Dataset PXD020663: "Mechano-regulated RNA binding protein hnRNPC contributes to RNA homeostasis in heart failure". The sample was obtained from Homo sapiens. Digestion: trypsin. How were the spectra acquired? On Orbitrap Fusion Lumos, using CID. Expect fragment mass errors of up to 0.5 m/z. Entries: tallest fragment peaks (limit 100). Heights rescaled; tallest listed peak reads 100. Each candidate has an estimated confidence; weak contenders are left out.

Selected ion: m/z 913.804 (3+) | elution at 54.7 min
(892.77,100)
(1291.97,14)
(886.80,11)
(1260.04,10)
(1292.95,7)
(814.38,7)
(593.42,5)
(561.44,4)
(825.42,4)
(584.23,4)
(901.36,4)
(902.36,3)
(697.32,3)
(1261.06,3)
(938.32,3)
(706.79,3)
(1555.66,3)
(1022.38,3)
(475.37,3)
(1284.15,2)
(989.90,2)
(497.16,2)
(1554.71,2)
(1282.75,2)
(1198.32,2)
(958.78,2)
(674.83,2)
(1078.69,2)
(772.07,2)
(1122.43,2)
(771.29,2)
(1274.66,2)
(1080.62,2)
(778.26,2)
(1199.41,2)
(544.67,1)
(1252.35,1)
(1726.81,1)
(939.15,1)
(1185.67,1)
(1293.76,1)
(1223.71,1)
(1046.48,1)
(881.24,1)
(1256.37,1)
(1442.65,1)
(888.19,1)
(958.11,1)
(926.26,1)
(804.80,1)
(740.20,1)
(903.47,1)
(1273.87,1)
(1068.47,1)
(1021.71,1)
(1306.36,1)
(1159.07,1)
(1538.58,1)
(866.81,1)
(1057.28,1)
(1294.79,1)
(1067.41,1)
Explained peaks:
497.16 → y4
584.23 → y5
697.32 → y6
825.42 → y7
938.32 → y8
1554.71 → y13
1726.81 → y15
593.42 → b5++
706.79 → b7++
901.36 → b10++
892.77 → b10-H2O++ or b10-NH3++
939.15 → y8 iso1
Candidate: (tmtpro)-K(tmtpro)M(ox)EGDLNEMEIQLSHANR - very high, 99%
Molecular formula: C102[13C]14H193N29[15N]4O38S2 | Calculated monoisotopic mass: 2738.3977 Da | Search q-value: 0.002 | Order taken from the database: K1-E3, G4-D5, L6-N7, E8-E10, H15-R18